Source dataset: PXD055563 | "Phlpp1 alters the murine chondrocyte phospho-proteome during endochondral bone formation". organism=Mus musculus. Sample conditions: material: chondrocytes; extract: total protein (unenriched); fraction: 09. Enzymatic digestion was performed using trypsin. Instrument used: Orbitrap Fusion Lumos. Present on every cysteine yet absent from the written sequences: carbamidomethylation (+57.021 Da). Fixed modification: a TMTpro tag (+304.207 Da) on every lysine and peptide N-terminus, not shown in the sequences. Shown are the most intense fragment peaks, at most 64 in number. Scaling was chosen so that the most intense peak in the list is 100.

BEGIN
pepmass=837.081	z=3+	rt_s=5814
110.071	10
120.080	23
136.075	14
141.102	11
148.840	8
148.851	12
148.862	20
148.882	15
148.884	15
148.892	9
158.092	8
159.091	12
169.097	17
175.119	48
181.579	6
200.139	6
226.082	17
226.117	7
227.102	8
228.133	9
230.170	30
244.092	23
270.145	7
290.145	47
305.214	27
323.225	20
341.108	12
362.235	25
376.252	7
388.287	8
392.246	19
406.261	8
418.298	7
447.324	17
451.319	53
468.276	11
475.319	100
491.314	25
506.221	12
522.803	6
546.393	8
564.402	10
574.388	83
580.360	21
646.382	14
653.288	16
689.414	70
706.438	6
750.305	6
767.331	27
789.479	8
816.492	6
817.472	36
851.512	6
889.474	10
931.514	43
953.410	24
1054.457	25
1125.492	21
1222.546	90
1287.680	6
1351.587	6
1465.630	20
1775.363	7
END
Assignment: GLVDQNLNEPATWNFTDDR (confidence 0.99)
Modified residues: only the fixed ones
Chemical formula: C103[13C]7H166N28[15N]2O37
Share of listed intensity explained: 68%
Bond coverage: 17 of 18
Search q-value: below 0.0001
Peak annotations:
b2 475.319
y10 1222.546
b3 574.388
b4 689.414
y1 175.119
y2 290.145
b6 931.514
b5 817.472
y6 767.331
cleaved tag 305.214
y8 1054.457
b1 362.235
y7 953.410
F immonium 120.080
internal-DQ 244.092
y9 1125.492
y12 1465.630
internal-PA 169.097
a2 447.324
y5 653.288
W immonium 159.091
y4 506.221
internal-PA-CO 141.102
internal-NL 228.133
internal-EP 227.102
a3 546.393
y1-NH3 158.092
a5 789.479
internal-PAT 270.145
y6-NH3 750.305
y11 1351.587
b9 1287.680
internal-NL-CO 200.139